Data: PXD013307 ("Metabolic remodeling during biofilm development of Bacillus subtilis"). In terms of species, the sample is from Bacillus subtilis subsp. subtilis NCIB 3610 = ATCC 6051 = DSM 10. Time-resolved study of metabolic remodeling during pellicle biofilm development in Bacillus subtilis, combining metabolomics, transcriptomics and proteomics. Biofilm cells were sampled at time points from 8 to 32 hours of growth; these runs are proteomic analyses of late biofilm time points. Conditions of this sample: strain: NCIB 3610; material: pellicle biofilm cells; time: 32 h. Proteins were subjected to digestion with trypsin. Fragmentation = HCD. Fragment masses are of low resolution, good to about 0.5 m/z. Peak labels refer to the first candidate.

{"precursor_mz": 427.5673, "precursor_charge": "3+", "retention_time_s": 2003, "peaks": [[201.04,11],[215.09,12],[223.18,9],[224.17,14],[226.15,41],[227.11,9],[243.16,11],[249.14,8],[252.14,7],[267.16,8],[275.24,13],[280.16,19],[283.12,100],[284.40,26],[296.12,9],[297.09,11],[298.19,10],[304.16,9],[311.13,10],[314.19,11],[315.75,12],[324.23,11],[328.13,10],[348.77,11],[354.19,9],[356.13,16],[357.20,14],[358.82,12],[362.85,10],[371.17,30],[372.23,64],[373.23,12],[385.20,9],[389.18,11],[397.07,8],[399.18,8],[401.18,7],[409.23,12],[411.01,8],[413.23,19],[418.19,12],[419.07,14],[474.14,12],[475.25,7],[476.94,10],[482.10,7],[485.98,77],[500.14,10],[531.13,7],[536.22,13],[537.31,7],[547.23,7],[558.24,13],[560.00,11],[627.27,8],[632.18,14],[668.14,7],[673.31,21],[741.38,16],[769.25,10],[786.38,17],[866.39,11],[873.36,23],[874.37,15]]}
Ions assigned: 275.24 [y2], 283.12 [a2], 311.13 [b2], 354.19 [y3-H2O], 372.23 [y3], 373.23 [y3 isotope], 485.98 [y9++], 558.24 [y5], 673.31 [y6], 786.38 [y7], 873.36 [y8], 874.37 [y8 isotope]
Potential peptides:
  YFPSIDSVPKK [firm, 99%]
Theoretical neutral mass: 1279.6812 Da; Share of listed intensity explained: 38%; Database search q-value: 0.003; Protein's organism: Bacillus subtilis; Precursor neutral mass: 1279.680 Da